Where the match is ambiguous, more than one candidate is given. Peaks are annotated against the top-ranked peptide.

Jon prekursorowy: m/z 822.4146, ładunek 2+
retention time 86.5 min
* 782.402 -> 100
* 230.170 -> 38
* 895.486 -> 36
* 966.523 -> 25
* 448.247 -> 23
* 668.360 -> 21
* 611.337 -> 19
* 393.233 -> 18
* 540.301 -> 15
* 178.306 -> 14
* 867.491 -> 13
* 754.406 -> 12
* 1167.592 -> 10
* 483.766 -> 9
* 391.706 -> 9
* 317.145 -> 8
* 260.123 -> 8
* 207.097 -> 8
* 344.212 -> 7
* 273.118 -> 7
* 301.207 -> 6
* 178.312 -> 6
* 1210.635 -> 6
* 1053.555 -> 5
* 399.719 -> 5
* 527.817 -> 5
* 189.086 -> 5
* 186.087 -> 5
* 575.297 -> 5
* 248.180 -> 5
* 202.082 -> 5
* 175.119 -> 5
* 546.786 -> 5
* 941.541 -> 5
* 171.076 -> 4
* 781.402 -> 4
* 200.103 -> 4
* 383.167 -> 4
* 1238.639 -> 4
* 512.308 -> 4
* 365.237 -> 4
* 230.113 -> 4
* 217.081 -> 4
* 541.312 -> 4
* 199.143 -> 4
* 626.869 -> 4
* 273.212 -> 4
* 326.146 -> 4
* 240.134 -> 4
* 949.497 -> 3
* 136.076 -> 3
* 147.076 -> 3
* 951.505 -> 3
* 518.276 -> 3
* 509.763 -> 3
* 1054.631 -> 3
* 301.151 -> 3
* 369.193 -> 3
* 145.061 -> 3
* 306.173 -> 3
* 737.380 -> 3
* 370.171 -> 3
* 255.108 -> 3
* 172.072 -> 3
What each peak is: b5 (782.402), cleaved tag (230.170), b6 (895.486), b7 (966.523), b4 (668.360), b3 (611.337), b1 (393.233), b2 (540.301), a6 (867.491), a5 (754.406), b10 (1167.592), y4-H2O (317.145), y3-H2O (260.123), y2 (207.097), int ASGG (273.118), a11 (1210.635), b8 (1053.555), y2-H2O (189.086), int GGA (186.087), int SGG (202.082), int GAA (200.103), b11 (1238.639), a2 (512.308), a1 (365.237), int GAT (230.113), b7-NH3 (949.497), imm(Y) (136.076), int AGAT (301.151), int SG (145.061), int GN (172.072)
Interpretation: [+229.1629]-YFAGNLASGGAAGATS
Match confidence: 0.99
Modifications: a TMT 6/10/11-plex tag on the N-terminus
Formula: C69[13C]4H111N18[15N]O24
Theoretical neutral mass: 1642.8154 Da
Error: -0.5 ppm
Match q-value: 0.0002
Observed mass: 1642.815 Da
Cleavage: one end was not made by the enzyme
Order not fixed by the main ion series: A12-A14, T15-S16

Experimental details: Derived from Mus musculus. The sample: material: jejunal tissue. The protein sample was treated with trypsin for digestion. Mass spectrometer: Orbitrap Fusion Lumos. Fragmentation method: HCD.